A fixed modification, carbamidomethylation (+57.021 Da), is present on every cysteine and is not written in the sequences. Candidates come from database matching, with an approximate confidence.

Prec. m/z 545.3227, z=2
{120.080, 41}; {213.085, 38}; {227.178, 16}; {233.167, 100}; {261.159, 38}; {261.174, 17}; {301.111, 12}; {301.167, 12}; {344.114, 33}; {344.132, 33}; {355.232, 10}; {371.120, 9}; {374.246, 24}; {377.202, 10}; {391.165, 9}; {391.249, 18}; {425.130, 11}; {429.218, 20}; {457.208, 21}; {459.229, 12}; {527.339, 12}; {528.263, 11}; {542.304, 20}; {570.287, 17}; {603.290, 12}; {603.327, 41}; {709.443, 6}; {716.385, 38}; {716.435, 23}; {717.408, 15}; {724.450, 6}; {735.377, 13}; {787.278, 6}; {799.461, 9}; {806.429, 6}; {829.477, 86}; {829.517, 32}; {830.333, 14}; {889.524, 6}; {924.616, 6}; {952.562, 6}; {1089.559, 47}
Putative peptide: LLFPSSALNK (50%) or other (50%)
Measured neutral mass: 1088.631 Da
Ion assignments:
- 261.159: y2+
- 227.178: b2+
- 374.246: b3+
- 716.385: b7+
- 829.477: b8+
- 301.167: y6-H2O++
- 570.287: int. PSSALN
- 120.080: F immonium

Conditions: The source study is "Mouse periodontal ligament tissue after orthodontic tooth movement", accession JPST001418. Species sampled: Mus musculus. The sample: strain: C57BL/6J; material: periodontal ligament, distal side (tension); treatment: orthodontic tooth movement (Ni-Ti coil spring, 25 gf); time: 14 days. The digestion used trypsin. Instrument for these spectra: TripleTOF 5600.